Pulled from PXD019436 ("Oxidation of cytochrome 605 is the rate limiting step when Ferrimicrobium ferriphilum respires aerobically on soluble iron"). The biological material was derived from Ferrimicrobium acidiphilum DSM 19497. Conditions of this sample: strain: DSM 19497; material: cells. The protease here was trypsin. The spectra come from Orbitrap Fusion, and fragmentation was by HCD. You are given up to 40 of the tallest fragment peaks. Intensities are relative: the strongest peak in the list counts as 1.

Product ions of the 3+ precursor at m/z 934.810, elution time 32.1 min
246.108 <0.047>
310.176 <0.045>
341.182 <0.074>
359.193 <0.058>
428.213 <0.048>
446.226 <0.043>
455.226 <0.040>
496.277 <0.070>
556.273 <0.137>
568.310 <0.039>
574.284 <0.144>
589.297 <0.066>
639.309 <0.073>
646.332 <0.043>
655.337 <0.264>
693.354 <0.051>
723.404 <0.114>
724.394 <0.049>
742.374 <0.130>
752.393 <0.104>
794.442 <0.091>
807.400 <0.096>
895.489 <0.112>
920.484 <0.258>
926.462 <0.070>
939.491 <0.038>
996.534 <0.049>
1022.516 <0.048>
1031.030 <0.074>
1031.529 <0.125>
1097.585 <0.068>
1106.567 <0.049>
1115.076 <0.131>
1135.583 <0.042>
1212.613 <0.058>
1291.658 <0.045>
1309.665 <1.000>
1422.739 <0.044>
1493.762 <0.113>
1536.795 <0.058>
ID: [Carbamidomethyl]-TSLSQPAPSPTAANLPDTTTAGAVSVYK
Reliability: 70%
Neutral mass: 2801.408 Da
Identified fragments: 310.176: y2, 496.277: y4, 723.404: y7, 794.442: y8, 895.489: y9, 996.534: y10, 1097.585: y11, 1212.613: y12, 1309.665: y13, 655.337: y13++, 1422.739: y14, 1536.795: y15, 1031.030: y21++, 1115.076: y23++, 246.108: b2, 359.193: b3, 446.226: b4, 574.284: b5, 742.374: b7, 926.462: b9, 1493.762: b15, 1291.658: y13-H2O, 646.332: y13-H2O++, 1022.516: y21-NH3++, 341.182: b3-H2O, 428.213: b4-H2O, 556.273: b5-H2O, 455.226: internal-PTAAN, 568.310: internal-PTAANL, 1031.529: y21++ 13C